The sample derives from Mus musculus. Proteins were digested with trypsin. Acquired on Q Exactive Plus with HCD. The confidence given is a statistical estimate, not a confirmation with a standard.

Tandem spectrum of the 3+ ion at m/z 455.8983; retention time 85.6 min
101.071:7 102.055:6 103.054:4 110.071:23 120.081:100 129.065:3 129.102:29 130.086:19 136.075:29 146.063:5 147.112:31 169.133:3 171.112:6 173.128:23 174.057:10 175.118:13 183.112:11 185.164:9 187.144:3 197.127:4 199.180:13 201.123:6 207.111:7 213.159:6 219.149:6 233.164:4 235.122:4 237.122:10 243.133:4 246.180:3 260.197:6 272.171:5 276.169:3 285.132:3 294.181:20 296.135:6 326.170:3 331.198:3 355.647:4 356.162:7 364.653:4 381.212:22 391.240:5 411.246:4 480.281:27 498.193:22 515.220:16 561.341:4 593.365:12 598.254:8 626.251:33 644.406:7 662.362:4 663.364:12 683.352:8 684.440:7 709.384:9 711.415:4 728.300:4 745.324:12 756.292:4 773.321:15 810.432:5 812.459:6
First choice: [+57.0215]-THSDQFLVSFK - weak, 40%; else TH[+57.0215]SDQFLVSFK - very weak, 30%
The doubt is over which residue is modified.
Ions assigned for the leading candidate:
101.071  Imm-Q
110.071  Imm-H
120.081  Imm-F
129.102  y1-H2O
130.086  y1-NH3
147.112  y1
185.164  int. LV-CO
213.159  int. LV
276.169  y2-H2O
294.181  y2
296.135  b2
381.212  y3
480.281  y4
498.193  b4
593.365  y5
598.254  a5
626.251  b5
745.324  a6
756.292  b6-NH3
773.321  b6